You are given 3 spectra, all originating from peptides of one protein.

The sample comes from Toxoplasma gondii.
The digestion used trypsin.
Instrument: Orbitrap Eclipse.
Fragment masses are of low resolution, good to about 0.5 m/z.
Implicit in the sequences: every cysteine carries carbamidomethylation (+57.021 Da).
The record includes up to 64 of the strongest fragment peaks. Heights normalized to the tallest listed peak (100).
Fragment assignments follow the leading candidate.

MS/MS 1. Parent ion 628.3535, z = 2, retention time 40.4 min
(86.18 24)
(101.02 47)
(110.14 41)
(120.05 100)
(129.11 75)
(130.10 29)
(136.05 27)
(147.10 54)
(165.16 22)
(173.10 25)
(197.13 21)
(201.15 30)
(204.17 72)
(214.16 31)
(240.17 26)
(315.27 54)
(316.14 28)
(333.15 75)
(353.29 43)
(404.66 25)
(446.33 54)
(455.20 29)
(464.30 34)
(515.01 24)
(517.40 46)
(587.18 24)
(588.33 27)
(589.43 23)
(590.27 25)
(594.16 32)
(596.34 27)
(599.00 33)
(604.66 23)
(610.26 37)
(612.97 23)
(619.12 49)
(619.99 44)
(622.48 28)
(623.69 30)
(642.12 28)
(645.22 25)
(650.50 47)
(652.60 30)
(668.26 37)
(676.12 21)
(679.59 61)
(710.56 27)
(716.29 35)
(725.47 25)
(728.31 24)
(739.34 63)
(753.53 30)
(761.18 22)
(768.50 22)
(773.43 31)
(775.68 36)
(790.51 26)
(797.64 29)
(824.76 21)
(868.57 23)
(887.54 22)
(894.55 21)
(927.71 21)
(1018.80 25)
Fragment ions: {"y_1": 147.10, "y_4": 446.33, "y_5": 517.40, "y_6": 645.22, "y_7": 773.43, "b_6": 739.34, "y_1-H2O": 129.11, "y_8-H2O": 868.57, "b_3-NH3": 353.29, "a_1": 101.02, "a_2": 214.16, "a_4": 455.20, "parent-H2O^2": 619.12, "imm. L/I": 86.18}
Likeliest peptide: QLQLQQAALDK [very likely, 90%]; or QLQLQQALADK [long shot, 5%]
These differ by one swap of neighbours.

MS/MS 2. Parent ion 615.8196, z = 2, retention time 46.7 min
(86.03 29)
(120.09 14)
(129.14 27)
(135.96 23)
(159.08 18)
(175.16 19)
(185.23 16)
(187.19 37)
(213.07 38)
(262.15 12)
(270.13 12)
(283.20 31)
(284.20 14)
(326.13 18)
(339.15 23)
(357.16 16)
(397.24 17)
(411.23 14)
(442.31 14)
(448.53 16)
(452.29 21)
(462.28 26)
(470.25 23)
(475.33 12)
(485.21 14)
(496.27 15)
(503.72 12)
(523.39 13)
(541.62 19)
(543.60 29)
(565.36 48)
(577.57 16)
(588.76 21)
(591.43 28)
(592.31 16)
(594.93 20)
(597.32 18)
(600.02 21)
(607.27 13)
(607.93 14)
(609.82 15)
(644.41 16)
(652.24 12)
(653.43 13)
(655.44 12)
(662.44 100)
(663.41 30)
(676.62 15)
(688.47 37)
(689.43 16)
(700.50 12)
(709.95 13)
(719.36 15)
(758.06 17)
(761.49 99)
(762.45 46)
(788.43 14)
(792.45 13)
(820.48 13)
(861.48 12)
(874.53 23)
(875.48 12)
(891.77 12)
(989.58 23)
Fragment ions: {"y_1": 175.16, "y_2": 262.15, "y_4": 462.28, "y_5": 591.43, "y_6": 662.44, "y_7": 761.49, "y_8": 874.53, "y_9": 989.58, "b_4": 357.16, "b_5": 470.25, "y_6-H2O": 644.41, "b_4-H2O": 339.15, "b_5-H2O": 452.29, "a_5": 442.31, "imm. L/I": 86.03, "y_6+i": 663.41, "y_7+i": 762.45, "y_8+i": 875.48}
Likeliest peptide: SGPDLVAESISR [near certain, 99%]

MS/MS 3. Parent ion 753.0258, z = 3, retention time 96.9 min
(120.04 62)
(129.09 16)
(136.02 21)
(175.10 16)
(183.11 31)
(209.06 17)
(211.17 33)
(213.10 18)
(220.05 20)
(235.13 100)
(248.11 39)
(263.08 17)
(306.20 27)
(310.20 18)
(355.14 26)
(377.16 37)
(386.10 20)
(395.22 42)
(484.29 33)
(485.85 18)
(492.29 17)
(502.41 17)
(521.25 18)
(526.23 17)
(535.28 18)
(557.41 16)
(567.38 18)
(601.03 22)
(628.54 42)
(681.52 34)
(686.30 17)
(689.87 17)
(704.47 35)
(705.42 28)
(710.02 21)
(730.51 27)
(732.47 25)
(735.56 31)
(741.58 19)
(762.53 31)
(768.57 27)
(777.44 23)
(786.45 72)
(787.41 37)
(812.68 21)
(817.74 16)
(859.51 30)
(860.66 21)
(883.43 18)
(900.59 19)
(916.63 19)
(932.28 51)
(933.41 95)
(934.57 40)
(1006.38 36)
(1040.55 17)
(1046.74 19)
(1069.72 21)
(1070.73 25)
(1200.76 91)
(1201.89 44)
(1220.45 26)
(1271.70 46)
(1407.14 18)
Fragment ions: {"y_3": 355.14, "y_5": 557.41, "y_6": 628.54, "y_8": 786.45, "y_9": 933.41, "y_10": 1046.74, "y_11^2": 567.38, "y_15^2": 777.44, "y_17^2": 883.43, "y_18^2": 932.28, "b_2": 248.11, "b_3": 395.22, "b_4": 492.29, "y_1-H2O": 129.09, "b_3-H2O": 377.16, "a_2": 220.05, "y_15-H2O^2 or y_8-H2O": 768.57, "imm. F": 120.04, "y_8+i": 787.41, "y_9+i": 934.57}
Likeliest peptide: CSFPLVFDASSLFGTASDHAK [near certain, 99%]

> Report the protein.
ubiquitinyl hydrolase 1 (TGME49_288510, S8G806).

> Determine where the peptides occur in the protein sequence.
QLQLQQAALDK (172-182), CSFPLVFDASSLFGTASDHAK (996-1016), SGPDLVAESISR (1208-1219).

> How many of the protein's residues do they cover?
44 of 1328 residues covered (3%).